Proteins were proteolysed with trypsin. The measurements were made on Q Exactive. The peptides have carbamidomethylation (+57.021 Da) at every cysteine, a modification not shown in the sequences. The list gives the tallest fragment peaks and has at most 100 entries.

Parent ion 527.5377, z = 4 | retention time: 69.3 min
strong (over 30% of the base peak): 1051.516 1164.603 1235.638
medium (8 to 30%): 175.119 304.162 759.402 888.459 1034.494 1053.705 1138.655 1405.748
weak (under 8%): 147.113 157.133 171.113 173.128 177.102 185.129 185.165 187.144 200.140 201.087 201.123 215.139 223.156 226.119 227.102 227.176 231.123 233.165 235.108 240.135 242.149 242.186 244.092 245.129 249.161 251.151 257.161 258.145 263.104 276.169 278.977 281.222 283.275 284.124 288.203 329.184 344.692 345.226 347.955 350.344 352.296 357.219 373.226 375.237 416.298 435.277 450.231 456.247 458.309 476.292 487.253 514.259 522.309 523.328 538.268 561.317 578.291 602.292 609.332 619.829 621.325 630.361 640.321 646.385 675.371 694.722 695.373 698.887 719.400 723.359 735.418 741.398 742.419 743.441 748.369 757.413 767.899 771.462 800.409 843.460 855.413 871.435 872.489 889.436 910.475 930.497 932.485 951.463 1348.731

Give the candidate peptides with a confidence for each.
- FKLSPEGIAIYAERVEER (prob. 0.99)

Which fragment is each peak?
- internal-IA-CO, 157.133
- internal-GI, 171.113
- internal-LS-CO, 173.128
- y1, 175.119
- internal-IA, 185.129
- internal-AE, 201.087
- internal-LS, 201.123
- internal-PE, 227.102
- internal-YA, 235.108
- internal-GIA, 242.149
- internal-KL, 242.186
- b2, 276.169
- internal-PEG, 284.124
- y2, 304.162
- y5++, 344.692
- b4, 476.292
- y4-H2O, 514.259
- b7-H2O, 741.398
- b7, 759.402
- y13++, 767.899
- y7-NH3, 871.435
- b8, 872.489
- y7, 888.459
- y8-NH3, 1034.494
- y8, 1051.516
- y9, 1164.603
- y10, 1235.638
- y11, 1348.731
- y12, 1405.748

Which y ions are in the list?
y1, y2, y5, y7, y8, y9, y10, y11, y12 and y13.

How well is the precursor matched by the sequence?
The calculated m/z comes out at 527.5350, for an error of +5.1 ppm.